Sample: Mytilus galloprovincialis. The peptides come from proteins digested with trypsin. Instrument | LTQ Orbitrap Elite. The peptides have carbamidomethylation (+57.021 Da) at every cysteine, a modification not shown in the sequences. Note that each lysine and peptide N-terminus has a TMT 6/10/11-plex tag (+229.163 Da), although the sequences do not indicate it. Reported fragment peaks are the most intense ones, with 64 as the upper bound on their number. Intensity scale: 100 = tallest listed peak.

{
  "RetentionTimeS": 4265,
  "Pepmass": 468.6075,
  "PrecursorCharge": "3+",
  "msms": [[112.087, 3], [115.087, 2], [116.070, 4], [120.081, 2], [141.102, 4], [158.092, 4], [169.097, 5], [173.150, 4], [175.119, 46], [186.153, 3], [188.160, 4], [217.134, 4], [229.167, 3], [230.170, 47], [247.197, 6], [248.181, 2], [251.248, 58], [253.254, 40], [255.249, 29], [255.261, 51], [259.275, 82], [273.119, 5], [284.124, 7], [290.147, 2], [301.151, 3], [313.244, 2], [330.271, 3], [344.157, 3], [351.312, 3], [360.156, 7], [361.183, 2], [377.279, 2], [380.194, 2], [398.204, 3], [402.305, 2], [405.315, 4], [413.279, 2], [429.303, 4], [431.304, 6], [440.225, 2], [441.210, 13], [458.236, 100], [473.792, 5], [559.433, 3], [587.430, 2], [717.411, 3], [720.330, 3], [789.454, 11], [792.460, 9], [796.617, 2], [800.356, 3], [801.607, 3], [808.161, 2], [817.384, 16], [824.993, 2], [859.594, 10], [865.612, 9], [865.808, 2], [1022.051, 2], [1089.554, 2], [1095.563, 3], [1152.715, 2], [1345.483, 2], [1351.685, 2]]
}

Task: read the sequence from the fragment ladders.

The 3+ precursor ion, m/z 468.6075, has neutral mass 1402.801 Da.

y-ion series, C-terminus onward, starting at 19.018 (water plus a proton):
y1 175.119: +156.101 = R
y2 290.147: +115.028 = D
y3 361.183: +71.036 = A
y4 458.236: +97.053 = P
y6 720.330: +262.094 = a gap consistent with D + F, or M + M
y7 817.384: +97.054 = P
From the last y ion to the whole peptide (MH+): 586.42 = K(+229.16) with the terminal +229.16

What the steps support is KP[262.094]PADR; they leave the rest open.

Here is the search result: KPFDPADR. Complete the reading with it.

262.094: FD, 262.095 by calculation
Its calculated mass is 1402.797 Da, and the precursor gives 1402.801.

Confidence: almost certain, 99%
Peak assignments: Imm-R-NH3 = 112.087 | Imm-F = 120.081 | y1-NH3 = 158.092 | y1 = 175.119 | whole tag = 230.170 | y2-NH3 = 273.119 | internal DPA = 284.124 | y2 = 290.147 | y3-NH3 = 344.157 | internal PFD = 360.156 | y3 = 361.183 | y4-H2O = 440.225 | y4-NH3 = 441.210 | y4 = 458.236 | b4^2 = 473.792 | a1 = 559.433 | b1 = 587.430 | y6 = 720.330 | y7-NH3 = 800.356 | y7 = 817.384